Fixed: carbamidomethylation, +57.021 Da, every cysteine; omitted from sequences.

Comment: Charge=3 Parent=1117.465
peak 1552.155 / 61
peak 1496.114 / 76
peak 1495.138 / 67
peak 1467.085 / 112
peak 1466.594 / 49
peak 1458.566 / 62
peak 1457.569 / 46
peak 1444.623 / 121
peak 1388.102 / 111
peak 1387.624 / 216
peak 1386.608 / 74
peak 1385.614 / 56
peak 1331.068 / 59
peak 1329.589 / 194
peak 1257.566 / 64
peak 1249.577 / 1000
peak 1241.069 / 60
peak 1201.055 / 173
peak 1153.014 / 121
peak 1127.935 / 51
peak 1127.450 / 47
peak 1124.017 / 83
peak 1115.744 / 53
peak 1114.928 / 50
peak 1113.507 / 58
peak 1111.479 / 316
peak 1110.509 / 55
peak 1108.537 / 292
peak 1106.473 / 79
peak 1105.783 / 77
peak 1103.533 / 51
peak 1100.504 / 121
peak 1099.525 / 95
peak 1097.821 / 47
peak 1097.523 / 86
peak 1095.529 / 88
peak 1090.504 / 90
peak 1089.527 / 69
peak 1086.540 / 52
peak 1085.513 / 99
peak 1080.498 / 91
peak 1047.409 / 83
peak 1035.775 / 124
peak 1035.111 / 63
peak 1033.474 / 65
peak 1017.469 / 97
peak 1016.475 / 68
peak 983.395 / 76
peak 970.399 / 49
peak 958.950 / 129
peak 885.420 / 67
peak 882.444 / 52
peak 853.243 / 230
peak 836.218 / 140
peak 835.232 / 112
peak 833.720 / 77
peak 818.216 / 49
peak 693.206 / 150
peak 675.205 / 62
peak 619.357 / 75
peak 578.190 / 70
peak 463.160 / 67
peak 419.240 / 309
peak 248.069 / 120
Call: SCNTDDCPPGSQDFREVQCSEFDSIPFR (99%)
PTMs: only the fixed ones; Explained intensity: 64%; Backbone bonds with an ion: 17 of 27; Order taken from the database: S1-C2, P9-G10, R15-V17, S20-D23, S24-I25, P26-R28
Peak labels: y3 419.24; y5 619.36; y9 1097.52; y10 1257.57; y11 1385.61; y14++ 885.42; y15++ 958.95; y16++ 1016.48; y17++ 1080.50; y18++ 1124.02; y20++ 1201.06; y21++ 1249.58; y22++ 1329.59; y24++ 1444.62; y25++ 1495.14; y26++ 1552.16; y26+++ 1035.11; b2 248.07; b4 463.16; b5 578.19; b6 693.21; b7 853.24; b17++ 983.40; b18++ 1047.41; b19++ 1127.45; b25++ 1466.59; y21-NH3++ 1241.07; b6-H2O 675.21; b7-H2O 835.23; b7-NH3 836.22; b25-H2O++ 1457.57; precursor-H2O+++ 1111.48; y11 isotope 1386.61; b25++ isotope 1467.09

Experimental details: Conditions of this sample: run type: standard. Peptides were fragmented with HCD. Origin: chemical peptide synthesis.